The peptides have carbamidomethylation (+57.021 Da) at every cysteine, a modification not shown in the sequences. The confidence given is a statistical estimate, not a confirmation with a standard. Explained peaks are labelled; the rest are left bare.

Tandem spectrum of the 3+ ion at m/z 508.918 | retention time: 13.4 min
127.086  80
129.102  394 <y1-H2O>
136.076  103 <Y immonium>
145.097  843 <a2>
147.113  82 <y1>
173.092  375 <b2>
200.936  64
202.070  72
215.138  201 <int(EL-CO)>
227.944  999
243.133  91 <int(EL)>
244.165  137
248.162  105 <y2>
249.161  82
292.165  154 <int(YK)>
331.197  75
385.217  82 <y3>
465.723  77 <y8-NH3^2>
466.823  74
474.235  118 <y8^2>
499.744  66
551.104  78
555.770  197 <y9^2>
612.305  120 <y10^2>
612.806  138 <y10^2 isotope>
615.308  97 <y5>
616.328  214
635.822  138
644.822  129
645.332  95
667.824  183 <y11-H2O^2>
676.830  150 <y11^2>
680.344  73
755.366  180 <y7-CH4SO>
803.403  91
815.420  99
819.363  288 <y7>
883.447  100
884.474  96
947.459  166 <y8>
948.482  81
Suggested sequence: TAELYKGM[+15.9949]TEHTK
Confidence in the match: firm
Mods: oxidation on M8
Chemical formula: C65H105N17O23S
Monoisotopic mass: 1523.7290 Da
Backbone bonds with an ion: 9 of 12

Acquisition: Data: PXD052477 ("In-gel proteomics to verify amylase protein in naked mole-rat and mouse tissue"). The study covers Mus musculus and Heterocephalus glaber. Tissue homogenized in RIPA, SDS-PAGE, gel bands (22-65 kDa) excised, reduced, alkylated, trypsin digested, StageTip cleanup; nanoLC C18 on Orbitrap Exploris 480 with FAIMS (-40/-60 V), DDA top 12. Recorded for this sample: extract: in-gel tryptic digest. The protease here was trypsin. The instrument was Orbitrap Exploris 480, and the fragmentation method was HCD.